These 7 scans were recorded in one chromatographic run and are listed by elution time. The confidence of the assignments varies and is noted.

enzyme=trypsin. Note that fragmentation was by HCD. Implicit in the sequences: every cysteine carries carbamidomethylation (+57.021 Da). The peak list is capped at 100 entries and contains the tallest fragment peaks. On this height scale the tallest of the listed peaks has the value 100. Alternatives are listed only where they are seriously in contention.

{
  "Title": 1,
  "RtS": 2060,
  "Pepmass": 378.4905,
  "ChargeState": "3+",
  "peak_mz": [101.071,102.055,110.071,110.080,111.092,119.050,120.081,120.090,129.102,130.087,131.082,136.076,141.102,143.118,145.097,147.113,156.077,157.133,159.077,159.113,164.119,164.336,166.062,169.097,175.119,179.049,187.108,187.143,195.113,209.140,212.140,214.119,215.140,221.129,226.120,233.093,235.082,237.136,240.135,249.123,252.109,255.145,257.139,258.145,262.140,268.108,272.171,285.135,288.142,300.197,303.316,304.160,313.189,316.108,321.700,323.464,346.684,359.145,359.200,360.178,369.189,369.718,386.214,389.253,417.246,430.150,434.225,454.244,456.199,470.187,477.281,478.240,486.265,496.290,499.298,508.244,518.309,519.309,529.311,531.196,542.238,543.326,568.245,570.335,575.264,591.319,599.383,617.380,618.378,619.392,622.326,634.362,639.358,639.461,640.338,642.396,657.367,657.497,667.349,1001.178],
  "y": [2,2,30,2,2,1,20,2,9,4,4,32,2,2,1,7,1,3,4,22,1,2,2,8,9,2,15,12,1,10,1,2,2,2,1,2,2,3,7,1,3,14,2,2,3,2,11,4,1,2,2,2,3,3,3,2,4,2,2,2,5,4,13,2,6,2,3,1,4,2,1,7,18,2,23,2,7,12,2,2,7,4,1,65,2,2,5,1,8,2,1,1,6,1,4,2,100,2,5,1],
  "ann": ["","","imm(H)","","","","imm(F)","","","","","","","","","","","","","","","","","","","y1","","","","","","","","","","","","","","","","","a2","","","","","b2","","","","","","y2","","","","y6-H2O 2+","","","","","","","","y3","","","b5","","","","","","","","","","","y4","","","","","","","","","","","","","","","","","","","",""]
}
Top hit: FHGGGFTNHC
Match confidence: 80%
Other candidates: none

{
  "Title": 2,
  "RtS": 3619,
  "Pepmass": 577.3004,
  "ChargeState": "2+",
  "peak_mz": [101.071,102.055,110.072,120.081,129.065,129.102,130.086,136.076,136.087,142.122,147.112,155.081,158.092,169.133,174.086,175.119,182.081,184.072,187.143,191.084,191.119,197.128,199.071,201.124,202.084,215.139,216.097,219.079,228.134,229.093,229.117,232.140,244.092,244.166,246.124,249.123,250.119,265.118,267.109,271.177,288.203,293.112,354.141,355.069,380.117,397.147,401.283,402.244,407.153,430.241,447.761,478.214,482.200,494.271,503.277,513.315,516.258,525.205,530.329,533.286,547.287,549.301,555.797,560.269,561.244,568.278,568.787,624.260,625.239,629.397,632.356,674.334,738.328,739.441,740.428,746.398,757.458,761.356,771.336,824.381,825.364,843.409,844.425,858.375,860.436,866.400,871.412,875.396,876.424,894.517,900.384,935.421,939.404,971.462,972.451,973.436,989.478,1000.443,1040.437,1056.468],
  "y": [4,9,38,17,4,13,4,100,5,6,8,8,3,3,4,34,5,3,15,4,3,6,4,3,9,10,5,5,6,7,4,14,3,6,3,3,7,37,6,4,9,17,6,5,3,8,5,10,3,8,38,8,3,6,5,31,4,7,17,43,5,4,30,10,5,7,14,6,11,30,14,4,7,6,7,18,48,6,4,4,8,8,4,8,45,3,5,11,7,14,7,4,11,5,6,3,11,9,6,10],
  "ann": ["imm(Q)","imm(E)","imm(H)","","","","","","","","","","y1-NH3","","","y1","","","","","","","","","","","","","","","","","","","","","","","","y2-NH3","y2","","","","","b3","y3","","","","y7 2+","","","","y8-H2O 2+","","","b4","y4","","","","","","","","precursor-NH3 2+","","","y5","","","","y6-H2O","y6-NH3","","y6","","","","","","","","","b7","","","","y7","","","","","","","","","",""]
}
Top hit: [Carbamyl]-SEHQVELIR
Match confidence: 75%
Other candidates: none

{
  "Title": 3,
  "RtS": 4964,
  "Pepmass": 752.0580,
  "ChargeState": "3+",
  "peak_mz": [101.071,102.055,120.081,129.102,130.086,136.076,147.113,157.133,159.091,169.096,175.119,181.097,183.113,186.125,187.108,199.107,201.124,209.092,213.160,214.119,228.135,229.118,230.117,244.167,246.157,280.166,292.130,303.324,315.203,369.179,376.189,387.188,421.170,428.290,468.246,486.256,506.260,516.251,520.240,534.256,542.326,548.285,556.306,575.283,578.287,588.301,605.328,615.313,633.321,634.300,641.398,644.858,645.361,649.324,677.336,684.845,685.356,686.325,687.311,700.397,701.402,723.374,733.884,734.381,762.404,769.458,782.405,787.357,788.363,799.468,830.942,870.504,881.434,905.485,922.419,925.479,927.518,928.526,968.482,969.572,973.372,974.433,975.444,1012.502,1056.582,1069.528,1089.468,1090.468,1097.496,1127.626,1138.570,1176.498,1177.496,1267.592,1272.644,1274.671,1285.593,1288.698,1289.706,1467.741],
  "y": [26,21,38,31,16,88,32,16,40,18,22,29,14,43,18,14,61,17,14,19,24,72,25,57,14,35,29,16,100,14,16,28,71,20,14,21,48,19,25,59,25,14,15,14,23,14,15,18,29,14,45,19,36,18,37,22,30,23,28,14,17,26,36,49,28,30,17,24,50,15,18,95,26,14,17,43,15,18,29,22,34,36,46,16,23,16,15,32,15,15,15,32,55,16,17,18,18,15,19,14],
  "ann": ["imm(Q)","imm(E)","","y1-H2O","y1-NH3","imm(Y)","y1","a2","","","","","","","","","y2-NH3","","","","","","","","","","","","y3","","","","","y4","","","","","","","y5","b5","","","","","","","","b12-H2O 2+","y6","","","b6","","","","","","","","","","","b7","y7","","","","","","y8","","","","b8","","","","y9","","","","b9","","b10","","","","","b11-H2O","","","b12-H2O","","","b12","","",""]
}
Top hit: ALPHETLYSGSEVTQVNLPAK
Match confidence: 99%
Other candidates: none

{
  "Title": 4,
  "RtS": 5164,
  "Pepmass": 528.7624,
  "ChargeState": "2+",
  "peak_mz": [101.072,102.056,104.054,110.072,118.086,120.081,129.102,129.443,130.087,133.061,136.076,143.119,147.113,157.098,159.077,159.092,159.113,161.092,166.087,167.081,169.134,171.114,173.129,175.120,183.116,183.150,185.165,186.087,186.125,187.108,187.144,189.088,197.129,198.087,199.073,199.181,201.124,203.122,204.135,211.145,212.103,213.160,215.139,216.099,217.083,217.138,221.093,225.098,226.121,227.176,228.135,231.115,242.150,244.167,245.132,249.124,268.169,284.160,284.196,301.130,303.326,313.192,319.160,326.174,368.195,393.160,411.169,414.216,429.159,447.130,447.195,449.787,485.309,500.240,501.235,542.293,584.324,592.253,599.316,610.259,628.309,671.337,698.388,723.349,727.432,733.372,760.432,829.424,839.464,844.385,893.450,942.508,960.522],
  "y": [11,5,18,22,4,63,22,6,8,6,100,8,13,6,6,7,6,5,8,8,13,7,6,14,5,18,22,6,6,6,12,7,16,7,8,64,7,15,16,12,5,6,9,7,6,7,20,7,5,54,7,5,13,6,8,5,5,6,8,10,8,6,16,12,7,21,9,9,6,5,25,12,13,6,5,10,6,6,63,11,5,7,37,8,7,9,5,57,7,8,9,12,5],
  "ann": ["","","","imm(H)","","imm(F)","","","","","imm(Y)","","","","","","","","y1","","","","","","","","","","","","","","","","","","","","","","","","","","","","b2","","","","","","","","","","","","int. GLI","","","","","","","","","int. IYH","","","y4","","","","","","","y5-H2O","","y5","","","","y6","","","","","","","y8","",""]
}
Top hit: YGLIYHSGF
Match confidence: 85%
Other candidates: none

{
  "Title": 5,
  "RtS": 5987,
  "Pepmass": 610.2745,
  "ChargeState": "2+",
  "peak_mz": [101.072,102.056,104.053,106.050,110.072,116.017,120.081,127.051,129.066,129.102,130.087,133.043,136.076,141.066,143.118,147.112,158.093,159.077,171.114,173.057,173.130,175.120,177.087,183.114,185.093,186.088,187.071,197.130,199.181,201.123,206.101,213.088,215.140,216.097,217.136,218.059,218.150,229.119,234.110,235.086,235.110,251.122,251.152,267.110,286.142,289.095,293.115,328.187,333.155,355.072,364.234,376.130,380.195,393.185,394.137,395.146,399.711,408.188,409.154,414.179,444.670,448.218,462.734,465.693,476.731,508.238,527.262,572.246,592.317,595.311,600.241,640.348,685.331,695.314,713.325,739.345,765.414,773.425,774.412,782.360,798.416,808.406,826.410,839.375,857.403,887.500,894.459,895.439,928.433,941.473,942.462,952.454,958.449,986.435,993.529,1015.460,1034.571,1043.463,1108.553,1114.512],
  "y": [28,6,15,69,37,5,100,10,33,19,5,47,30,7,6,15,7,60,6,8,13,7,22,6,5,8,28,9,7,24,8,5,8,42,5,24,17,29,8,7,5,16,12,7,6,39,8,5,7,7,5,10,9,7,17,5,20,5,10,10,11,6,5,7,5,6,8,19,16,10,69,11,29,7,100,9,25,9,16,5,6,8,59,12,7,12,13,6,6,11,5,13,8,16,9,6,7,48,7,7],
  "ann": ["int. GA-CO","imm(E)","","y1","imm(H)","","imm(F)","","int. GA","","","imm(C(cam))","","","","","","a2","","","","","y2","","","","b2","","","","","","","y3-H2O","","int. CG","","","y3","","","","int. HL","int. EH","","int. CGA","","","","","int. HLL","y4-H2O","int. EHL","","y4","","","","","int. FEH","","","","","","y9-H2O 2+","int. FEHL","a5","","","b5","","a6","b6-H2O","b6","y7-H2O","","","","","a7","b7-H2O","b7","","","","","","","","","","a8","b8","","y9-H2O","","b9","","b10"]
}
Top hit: DAFEHLLCGAS
Match confidence: 99%
Other candidates: none

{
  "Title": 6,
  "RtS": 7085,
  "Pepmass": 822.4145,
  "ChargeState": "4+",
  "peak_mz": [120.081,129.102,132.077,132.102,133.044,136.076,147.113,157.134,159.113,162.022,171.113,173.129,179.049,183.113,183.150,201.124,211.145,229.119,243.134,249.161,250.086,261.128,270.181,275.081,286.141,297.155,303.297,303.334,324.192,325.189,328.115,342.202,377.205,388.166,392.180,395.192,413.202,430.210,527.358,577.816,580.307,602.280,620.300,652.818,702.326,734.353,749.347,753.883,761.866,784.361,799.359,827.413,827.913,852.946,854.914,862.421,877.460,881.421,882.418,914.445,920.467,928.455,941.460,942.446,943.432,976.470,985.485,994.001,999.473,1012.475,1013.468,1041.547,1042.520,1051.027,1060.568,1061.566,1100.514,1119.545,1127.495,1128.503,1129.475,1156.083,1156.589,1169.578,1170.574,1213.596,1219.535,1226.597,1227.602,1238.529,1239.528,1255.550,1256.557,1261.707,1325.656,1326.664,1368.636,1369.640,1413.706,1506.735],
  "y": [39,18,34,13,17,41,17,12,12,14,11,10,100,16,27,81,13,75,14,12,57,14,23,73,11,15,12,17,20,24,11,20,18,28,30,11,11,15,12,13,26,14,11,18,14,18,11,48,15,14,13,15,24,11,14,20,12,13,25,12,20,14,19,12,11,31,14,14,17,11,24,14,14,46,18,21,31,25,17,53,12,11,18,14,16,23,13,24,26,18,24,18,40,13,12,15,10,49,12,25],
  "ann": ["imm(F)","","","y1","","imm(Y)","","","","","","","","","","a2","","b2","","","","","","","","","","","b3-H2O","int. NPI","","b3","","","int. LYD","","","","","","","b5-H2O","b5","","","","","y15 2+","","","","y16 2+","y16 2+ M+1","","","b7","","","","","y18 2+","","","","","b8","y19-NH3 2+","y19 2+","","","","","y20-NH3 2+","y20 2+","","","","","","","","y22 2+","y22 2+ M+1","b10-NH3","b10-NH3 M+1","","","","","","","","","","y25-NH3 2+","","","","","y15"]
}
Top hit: EVLYDLENPINFSVFPGHQGGPHNHTIAAL
Match confidence: 90%
Other candidates: none

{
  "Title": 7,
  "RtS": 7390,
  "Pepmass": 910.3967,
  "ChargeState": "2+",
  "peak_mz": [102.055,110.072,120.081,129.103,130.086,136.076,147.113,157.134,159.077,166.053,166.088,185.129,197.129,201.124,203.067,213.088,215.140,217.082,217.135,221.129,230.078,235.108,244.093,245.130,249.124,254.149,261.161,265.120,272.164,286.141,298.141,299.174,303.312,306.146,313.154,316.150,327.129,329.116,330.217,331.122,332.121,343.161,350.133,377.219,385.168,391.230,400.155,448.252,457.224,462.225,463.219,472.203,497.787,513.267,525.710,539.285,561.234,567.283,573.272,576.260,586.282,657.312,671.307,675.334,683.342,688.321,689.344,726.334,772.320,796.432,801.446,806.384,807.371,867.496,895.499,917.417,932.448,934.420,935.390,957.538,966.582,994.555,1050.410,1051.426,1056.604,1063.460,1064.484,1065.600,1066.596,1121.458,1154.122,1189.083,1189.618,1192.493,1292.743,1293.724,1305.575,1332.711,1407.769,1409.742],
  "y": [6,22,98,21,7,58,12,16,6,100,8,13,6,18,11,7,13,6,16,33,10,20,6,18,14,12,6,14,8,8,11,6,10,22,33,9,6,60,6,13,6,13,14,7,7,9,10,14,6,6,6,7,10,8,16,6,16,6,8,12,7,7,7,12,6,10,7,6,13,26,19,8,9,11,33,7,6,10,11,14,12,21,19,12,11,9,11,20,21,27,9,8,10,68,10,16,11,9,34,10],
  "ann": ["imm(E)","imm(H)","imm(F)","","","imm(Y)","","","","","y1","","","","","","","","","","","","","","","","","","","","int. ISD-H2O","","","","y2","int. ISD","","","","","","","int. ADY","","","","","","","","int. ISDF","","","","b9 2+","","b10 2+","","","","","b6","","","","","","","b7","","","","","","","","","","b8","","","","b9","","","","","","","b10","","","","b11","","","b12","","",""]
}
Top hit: AFEHTADYDAAISDFF
Match confidence: 99%
Other candidates: none